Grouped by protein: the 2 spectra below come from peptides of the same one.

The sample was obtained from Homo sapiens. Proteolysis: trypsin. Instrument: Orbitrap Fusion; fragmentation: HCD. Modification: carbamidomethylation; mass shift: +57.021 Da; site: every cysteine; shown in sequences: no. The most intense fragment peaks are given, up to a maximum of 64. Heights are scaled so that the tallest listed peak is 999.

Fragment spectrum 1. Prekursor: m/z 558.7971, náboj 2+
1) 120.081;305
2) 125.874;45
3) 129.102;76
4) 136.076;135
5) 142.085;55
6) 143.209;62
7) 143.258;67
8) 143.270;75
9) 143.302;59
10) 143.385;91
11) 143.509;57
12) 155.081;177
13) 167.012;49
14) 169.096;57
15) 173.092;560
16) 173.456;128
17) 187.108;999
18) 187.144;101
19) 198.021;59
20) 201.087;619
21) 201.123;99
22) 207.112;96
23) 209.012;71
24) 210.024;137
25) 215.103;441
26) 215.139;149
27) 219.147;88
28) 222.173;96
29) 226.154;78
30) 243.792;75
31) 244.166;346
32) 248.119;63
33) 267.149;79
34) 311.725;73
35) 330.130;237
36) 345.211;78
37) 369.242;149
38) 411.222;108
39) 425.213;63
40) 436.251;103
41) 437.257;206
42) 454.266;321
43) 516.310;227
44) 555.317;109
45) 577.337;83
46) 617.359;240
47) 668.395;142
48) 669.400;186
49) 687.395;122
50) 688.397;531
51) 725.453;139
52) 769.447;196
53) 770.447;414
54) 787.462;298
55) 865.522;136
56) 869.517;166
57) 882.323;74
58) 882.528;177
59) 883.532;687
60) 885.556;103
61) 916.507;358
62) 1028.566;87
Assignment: AEEVATFFAK[+4.0251]
Match confidence: 99%
Interpreted peaks:
120.081	immonium F
173.092	a2
201.087	b2
222.173	y2
330.130	b3
369.242	y3
516.310	y4
617.359	y5
688.397	y6
769.447	y7-H2O
787.462	y7
916.507	y8

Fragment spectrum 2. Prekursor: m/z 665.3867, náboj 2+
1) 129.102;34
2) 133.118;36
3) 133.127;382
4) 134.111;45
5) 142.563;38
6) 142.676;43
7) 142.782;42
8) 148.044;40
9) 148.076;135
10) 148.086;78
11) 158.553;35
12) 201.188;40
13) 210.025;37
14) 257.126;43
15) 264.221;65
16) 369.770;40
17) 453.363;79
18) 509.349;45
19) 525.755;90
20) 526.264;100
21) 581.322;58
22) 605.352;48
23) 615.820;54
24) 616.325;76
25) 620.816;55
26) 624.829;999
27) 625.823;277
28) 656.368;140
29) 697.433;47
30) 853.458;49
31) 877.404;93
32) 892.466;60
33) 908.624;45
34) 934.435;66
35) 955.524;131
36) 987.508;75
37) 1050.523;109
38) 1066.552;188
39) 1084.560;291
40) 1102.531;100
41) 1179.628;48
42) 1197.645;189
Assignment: K[+4.0251]LEEEEDGK[+4.0251]LK[+4.0251]
Match confidence: 99%
Interpreted peaks:
133.127	y1-H2O
134.111	y1-NH3
264.221	y2
453.363	y4
581.322	b10-H2O 2+
697.433	y6
877.404	b7
934.435	b8
955.524	y8
1066.552	b9
1084.560	y9
1179.628	b10
1197.645	y10

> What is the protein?
DNA topoisomerase 1 (TOP1, P11387).

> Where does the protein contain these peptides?
KLEEEEDGKLK (164-174), AEEVATFFAK (253-262).

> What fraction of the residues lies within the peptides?
Coverage = 21/765 residues = 3%.